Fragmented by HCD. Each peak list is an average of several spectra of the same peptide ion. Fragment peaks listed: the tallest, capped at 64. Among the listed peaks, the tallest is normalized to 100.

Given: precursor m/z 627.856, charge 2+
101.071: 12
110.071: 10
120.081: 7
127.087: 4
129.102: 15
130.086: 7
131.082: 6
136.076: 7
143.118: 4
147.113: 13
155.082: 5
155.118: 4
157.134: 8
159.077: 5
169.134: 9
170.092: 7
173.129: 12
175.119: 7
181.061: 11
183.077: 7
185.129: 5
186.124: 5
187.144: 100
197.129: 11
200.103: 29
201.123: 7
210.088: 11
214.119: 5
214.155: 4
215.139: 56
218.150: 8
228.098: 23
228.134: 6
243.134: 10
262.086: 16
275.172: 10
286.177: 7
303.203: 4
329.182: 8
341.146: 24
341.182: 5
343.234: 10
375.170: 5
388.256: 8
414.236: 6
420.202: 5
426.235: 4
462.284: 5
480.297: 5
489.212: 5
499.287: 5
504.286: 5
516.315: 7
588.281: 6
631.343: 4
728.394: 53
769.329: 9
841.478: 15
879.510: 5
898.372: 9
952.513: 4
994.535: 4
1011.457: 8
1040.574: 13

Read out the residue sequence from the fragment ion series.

Precursor m/z 627.856, charge 2+, neutral mass 1253.697 Da.

In the y series, reading runs from the C-terminus and begins at water plus a proton (19.018):
y1 147.113: +128.095 = K
y2 218.150: +71.037 = A
y3 275.172: +57.022 = G
y4 388.256: +113.084 = L/I
y5 516.315: +128.059 = Q
y6 631.343: +115.028 = D
y7 728.394: +97.051 = P
y8 841.478: +113.084 = L/I
y10 1040.574: +199.096 = a gap, perhaps A + Q
From the last y ion to the intact peptide (MH+): 214.13 = a gap, perhaps L/I + T

b-ion ladder, read starting at the N-terminus, from a single proton (1.007):
b2 215.139: +214.132 = a gap, perhaps L/I + T
b3 286.177: +71.038 = A
b4 414.236: +128.059 = Q

So far the sequence reads [214.132]AQLPDQLGAK, with masses in place of the unread parts. L stands for leucine or isoleucine, which have the same mass.

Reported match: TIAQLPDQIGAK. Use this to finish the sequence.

TI weighs 214.132, for the gap of 214.132.
Whole peptide: calculated 1253.698 Da, measured 1253.697.

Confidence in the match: 99%
Fragment assignments: 101.071 imm. Q, 129.102 y1-H2O, 130.086 y1-NH3, 147.113 y1, 157.134 internal-IA-CO, 185.129 internal-IA, 187.144 a2, 197.129 b2-H2O, 200.103 internal-AQ, 201.123 y2-NH3, 215.139 b2, 218.150 y2, 275.172 y3, 286.177 b3, 341.146 internal-PDQ, 388.256 y4, 414.236 b4, 499.287 y5-NH3, 516.315 y5, 631.343 y6, 728.394 y7, 841.478 y8, 952.513 y9-NH3, 1040.574 y10